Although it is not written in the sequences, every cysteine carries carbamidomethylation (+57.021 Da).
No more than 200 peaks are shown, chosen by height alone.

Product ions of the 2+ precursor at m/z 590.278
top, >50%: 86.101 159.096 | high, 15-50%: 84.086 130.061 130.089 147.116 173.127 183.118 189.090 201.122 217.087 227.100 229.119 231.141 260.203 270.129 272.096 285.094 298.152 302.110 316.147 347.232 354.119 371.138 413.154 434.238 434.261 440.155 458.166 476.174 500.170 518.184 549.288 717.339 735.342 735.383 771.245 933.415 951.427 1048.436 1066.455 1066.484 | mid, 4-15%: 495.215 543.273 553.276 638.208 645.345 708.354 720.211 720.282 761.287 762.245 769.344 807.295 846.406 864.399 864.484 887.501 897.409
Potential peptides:
1. IDSEWDSSIK | very high, 99%
Backbone bonds with an ion: 6 of 9; From protein: tRNA U34 carboxymethyltransferase (cmoB, O25173); Position in protein: 35-44; Observed mass: 1178.541 Da; Order not shown by the fragments: E4-W5, S8-K10
Annotated peaks: 347.23 = y3 | 434.26 = y4 | 549.29 = y5 | 864.40 = y7 | 951.43 = y8 | 1066.46 = y9 | 229.12 = b2 | 316.15 = b3 | 717.34 = y6-H2O | 846.41 = y7-H2O | 933.42 = y8-H2O | 1048.44 = y9-H2O | 201.12 = a2 | 476.17 = int(WDSS) | 518.18 = int(DSEW)

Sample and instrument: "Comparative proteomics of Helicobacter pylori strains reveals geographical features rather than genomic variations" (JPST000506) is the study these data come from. Sample details: organism: Helicobacter pylori. Digested with trypsin.